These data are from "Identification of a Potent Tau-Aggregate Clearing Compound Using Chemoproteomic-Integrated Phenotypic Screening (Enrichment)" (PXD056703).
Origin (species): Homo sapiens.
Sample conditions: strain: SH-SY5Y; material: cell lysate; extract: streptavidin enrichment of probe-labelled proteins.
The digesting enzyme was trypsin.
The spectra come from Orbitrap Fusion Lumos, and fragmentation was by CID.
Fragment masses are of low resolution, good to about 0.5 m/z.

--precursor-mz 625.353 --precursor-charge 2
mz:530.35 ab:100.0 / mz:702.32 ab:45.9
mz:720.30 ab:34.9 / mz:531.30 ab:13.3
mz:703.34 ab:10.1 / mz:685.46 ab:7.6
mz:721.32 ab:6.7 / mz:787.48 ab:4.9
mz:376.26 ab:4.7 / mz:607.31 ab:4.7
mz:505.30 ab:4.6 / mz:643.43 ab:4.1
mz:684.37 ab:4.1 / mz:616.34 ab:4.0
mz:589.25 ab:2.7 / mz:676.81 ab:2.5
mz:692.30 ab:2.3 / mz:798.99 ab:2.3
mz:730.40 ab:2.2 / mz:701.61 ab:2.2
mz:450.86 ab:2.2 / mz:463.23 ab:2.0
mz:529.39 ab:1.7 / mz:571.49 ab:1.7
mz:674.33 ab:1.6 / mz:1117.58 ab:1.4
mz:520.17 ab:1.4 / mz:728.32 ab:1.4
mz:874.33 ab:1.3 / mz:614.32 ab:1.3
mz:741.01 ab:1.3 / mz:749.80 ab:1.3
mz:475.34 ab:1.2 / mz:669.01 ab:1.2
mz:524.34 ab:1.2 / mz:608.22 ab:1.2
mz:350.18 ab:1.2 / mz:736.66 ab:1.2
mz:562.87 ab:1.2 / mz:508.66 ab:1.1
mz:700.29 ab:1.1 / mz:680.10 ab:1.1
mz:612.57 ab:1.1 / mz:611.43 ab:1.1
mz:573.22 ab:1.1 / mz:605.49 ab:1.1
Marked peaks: 376.26 = y1+ | 530.35 = y3+ | 643.43 = y4+ | 730.40 = y5+ | 787.48 = y6+ | 450.86 = y7++ | 463.23 = b4+ | 607.31 = b6+ | 720.30 = b7+ | 589.25 = b6-H2O+ | 702.32 = b7-H2O+ | 692.30 = a7+ | 616.34 = prec-H2O++ | 531.30 = y3+ isotope | 608.22 = b6+ isotope | 703.34 = b7-H2O+ isotope | 721.32 = b7+ isotope
Best candidate: DSFLGSIPGK(+229.16)
Conf.: 99%
Chemical formula: C54[13C]4H93N12[15N]O17
Calculated monoisotopic mass: 1248.6917 Da
Precursor neutral mass: 1248.691 Da
Order taken from the database: D1-F3, P8-G9